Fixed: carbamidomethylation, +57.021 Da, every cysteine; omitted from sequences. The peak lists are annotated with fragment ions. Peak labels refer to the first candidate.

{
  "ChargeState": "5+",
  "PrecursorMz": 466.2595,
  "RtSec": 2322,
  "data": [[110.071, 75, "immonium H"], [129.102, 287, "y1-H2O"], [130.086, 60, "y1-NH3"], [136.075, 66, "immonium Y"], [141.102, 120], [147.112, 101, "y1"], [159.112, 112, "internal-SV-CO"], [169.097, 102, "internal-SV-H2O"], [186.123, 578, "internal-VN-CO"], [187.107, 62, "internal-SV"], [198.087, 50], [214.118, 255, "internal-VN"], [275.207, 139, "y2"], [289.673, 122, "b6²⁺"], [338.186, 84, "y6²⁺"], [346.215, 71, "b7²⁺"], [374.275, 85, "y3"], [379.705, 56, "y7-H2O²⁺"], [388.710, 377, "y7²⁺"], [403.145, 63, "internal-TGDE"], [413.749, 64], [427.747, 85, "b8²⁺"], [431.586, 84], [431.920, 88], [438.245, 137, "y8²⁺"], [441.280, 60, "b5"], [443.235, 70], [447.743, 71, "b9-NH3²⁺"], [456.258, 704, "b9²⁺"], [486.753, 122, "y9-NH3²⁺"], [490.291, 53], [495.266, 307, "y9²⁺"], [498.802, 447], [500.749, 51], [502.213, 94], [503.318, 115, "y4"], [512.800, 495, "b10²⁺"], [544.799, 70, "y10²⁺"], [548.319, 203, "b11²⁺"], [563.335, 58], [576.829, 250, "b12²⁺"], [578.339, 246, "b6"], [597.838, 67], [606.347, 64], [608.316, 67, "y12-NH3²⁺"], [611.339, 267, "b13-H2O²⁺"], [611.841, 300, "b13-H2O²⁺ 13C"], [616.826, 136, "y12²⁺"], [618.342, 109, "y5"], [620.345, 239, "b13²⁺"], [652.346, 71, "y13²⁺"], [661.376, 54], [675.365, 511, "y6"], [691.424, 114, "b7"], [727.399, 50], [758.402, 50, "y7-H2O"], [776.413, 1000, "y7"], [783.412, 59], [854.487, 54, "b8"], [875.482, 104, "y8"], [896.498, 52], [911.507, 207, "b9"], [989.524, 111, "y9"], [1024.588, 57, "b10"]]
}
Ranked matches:
- KAGLAHLYGIAGSVNVTGDEVKK (confidence 0.99)
Monoisotopic mass: 2326.2645 Da
Precursor mass error: -1.4 ppm
Intensity explained: 85%
Cleavages seen: 18 of 22
Organism: Homo sapiens
Observed mass: 2326.261 Da
Order not fixed by the main ion series: K1-A5

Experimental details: The sample was obtained from Homo sapiens. The peptides come from proteins digested with trypsin. Ions fragmented via HCD.